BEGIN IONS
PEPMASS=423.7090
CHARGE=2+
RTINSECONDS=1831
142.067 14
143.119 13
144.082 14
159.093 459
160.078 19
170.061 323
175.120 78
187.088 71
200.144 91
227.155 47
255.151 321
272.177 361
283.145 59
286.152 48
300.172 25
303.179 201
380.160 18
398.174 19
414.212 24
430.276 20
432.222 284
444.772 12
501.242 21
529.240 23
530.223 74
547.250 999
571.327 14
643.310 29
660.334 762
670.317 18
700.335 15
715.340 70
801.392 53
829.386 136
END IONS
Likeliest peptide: WVEADAR
Assignment confidence: good, 85%
Molecular formula: C37H55N11O12 | Monoisotopic mass: 845.4032 Da | Precursor mass error: +0.3 ppm | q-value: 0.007 | Organism: Homo sapiens | Precursor neutral mass: 845.403 Da | Order taken from the database: A4-A6
Fragment annotation: 175.120 y1; 432.222 y4; 660.334 y6; 286.152 b2; 414.212 y4-18; 643.310 y6-17; 159.093 Imm-W

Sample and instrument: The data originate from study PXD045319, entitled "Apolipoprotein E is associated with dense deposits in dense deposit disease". The sample was taken from Homo sapiens. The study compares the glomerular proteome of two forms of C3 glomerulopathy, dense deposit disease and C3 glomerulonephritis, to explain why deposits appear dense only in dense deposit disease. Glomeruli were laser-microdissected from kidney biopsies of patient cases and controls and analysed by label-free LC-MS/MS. Sample conditions: material: laser-microdissected glomeruli (FFPE kidney biopsy); clinical group: dense deposit disease. The protein sample was treated with trypsin for digestion.